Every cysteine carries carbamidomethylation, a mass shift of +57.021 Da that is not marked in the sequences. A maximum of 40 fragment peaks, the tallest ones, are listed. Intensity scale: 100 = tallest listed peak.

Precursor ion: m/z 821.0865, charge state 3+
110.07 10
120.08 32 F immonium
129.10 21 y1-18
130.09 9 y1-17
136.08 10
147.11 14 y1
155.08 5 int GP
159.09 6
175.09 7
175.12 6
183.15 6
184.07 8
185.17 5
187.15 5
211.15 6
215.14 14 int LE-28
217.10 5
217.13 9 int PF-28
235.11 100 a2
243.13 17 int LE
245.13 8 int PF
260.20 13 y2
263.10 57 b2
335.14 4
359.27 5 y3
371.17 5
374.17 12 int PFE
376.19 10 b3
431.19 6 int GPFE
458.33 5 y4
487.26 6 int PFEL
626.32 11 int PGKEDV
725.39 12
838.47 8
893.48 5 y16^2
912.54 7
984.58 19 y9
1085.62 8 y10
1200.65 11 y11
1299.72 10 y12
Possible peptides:
1. DFLENGPFELVDTPGKEDVVLK (99%)
Modifications: none; Chemical formula: C112H173N25O37; Error: -1.9 ppm; Intensity explained: 79%; From protein: Regulatory protein suaprga1 (NCU06086, Q7S486); Protein positions: 89-110; Taxon: Neurospora crassa

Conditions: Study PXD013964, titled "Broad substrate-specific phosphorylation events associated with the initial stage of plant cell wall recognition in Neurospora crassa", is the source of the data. The origin of the sample is Neurospora crassa. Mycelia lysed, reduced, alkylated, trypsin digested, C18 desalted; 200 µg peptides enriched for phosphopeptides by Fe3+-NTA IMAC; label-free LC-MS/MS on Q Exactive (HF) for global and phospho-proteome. Conditions of this sample: strain: FGSC 2489; genotype: wild type; medium: Vogel's salts, pre-grown on 2% sucrose; treatment: cellobiose; dose: 0.5%; time: 2 minute. The proteins underwent trypsin digestion.